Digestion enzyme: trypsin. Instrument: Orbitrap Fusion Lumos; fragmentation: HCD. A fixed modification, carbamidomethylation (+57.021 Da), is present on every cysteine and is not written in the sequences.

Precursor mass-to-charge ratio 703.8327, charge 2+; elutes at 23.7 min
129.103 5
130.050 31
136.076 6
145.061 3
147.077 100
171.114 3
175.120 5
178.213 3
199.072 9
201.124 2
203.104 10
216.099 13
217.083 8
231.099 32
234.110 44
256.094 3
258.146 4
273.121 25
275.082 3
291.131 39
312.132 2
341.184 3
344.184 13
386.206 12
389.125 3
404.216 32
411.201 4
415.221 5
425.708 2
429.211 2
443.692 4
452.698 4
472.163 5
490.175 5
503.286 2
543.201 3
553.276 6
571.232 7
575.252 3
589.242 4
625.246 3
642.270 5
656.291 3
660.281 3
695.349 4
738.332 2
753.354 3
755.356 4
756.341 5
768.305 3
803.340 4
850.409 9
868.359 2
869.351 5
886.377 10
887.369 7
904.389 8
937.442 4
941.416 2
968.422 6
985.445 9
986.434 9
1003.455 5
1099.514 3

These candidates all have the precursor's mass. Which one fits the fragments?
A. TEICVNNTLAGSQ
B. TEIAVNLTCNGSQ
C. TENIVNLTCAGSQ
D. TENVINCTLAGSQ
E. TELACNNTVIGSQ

Best fit: E
b and y ions matched: 5 for A, 6 for B, 4 for C, 4 for D and 12 for E.

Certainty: very strong
Assignments: 130.05: y1-17, 145.06: internal GS, 147.08: y1, 171.11: internal IG, 201.12: internal TV, 203.10: a2, 216.10: y2-18, 217.08: y2-17, 231.10: b2, 234.11: y2, 258.15: internal IGS, 273.12: y3-18, 275.08: internal CN, 291.13: y3, 344.18: b3, 386.21: y4-18, 389.13: internal CNN, 404.22: y4, 415.22: b4, 429.21: internal NNTV, 490.18: internal CNNT, 503.29: y5, 575.25: b5, 803.34: b7, 886.38: b8-18, 887.37: b8-17, 904.39: b8, 985.45: b9-18, 986.43: b9-17, 1003.46: b9, 1099.51: b10-17